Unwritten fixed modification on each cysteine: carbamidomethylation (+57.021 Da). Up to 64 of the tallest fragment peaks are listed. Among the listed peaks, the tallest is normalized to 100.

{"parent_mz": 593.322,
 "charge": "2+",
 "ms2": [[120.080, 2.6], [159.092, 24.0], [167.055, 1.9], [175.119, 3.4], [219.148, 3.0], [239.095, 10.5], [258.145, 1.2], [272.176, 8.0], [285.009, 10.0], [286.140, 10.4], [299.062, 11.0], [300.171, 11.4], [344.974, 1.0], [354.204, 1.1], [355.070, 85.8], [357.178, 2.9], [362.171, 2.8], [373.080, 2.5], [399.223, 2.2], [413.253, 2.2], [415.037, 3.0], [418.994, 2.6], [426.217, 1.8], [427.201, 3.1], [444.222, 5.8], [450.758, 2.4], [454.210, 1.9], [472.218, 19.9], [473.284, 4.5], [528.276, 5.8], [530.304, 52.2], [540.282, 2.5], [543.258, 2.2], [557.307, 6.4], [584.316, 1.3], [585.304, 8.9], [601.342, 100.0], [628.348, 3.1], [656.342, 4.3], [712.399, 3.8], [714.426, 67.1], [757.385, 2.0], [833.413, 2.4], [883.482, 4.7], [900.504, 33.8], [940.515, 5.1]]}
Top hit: GDIWLAGGQLR
Probability correct: 99%
Mods: none
Theoretical neutral mass: 1184.6302 Da
Explained intensity: 69%
Bonds covered: 6 of 10
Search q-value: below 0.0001
Order not fixed by the main ion series: G1-I3, G8-L10
Fragment annotation: imm W 159.092; y1 175.119; a3 258.145; int IW-CO 272.176; b3 286.140; int IW 300.171; int IWL 413.253; a4 444.222; y8++ 450.758; b4-H2O 454.210; b4 472.218; y4 473.284; y5 530.304; a5 557.307; precursor-H2O++ 584.316; b5 585.304; y6 601.342; a6 628.348; b6 656.342; y7 714.426; y8-NH3 883.482; y8 900.504

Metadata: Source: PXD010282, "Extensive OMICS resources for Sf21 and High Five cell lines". The study covers Spodoptera frugiperda and Trichoplusia ni. Protein cleavage by trypsin. Fragment m/z values are singly charged equivalents where a charge could be assigned, and as recorded otherwise.